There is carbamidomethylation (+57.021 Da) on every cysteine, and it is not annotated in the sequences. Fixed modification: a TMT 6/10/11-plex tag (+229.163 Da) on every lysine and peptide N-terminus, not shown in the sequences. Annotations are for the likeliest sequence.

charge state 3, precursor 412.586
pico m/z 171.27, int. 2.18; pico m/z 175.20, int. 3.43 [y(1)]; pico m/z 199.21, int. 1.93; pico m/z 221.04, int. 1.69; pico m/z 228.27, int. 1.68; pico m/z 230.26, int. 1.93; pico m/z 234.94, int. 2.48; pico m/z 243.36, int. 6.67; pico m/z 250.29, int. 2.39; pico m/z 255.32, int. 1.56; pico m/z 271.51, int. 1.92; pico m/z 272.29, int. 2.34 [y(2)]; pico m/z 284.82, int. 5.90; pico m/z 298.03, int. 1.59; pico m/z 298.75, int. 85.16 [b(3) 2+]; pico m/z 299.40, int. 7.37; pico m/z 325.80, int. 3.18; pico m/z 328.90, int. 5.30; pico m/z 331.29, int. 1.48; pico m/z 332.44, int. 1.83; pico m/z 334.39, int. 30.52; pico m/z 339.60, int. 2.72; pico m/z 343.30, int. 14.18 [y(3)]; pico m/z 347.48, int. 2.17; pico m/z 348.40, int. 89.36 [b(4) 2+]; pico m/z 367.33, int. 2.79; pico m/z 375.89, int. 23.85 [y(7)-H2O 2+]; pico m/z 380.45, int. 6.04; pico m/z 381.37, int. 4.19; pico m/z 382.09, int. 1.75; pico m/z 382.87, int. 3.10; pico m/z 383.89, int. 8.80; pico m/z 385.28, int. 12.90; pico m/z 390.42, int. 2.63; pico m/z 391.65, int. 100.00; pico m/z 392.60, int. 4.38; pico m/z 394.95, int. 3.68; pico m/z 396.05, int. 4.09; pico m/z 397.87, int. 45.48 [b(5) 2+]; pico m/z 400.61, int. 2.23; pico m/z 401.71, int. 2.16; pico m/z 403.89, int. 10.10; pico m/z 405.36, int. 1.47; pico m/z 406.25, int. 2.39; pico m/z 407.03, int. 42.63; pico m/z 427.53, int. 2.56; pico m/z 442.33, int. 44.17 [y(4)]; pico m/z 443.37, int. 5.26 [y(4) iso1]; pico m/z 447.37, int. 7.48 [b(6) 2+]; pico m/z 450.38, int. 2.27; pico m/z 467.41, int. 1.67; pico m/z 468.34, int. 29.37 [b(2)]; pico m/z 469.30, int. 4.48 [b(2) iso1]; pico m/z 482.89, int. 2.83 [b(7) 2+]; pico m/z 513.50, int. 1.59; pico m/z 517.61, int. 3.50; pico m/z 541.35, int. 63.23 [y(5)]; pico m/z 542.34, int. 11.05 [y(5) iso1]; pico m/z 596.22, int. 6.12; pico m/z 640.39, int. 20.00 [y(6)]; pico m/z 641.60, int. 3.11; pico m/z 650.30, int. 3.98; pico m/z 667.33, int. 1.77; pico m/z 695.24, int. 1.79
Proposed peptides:
* THQVVVAPR [99%]
Mods: only the fixed ones
Elemental formula: C52[13C]4H95N16[15N]O14
Explained intensity: 58%
Neutral mass: 1234.736 Da

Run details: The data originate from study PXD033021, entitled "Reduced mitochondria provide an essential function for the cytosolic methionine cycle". Sample: Paratrimastix pyriformis. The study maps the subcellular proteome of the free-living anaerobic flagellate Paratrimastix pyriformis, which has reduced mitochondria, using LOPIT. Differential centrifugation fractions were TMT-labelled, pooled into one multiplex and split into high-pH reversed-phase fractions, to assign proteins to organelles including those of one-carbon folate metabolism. Conditions of this sample: material: cells; tmt channels: differential centrifugation subcellular fractions (LOPIT). The proteins had been digested by trypsin. Run on Orbitrap Fusion, fragmented with CID. Fragment masses are of low resolution, good to about 0.5 m/z.